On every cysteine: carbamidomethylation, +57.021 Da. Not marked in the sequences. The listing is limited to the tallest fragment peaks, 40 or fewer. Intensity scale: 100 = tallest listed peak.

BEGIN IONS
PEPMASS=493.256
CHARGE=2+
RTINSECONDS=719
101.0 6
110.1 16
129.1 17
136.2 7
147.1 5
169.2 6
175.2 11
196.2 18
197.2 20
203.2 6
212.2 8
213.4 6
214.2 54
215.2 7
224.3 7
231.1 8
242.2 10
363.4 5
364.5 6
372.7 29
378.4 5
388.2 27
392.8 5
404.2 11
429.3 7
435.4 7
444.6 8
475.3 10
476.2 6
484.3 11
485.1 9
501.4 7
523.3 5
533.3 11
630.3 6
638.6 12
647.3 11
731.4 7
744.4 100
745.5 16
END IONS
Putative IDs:
- QIPNEASAR	0.99
Mods: none; Formula: C40H68N14O15; Theoretical neutral mass: 984.4989 Da; Intensity explained: 54%; Bond coverage: 6 of 8; Precursor neutral mass: 984.497 Da
Interpreted peaks:
- y1, 175.2
- y4, 404.2
- y5, 533.3
- y6, 647.3
- y7, 744.4
- y7^2, 372.7
- y8^2, 429.3
- b2, 242.2
- y6-NH3, 630.3
- b2-H2O, 224.3
- a1, 101.0
- a2, 214.2
- precursor-H2O^2, 484.3
- y7 iso1, 745.5

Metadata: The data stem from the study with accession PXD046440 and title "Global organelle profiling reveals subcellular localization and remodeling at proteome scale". Species in the dataset: Homo sapiens and Human coronavirus OC43. Sample details: strain: HEK293; material: cells. Enzyme: trypsin. The fragmentation method was HCD, and the measurements were made on Orbitrap Fusion Lumos. The fragment scans are low resolution (about ±0.5 m/z).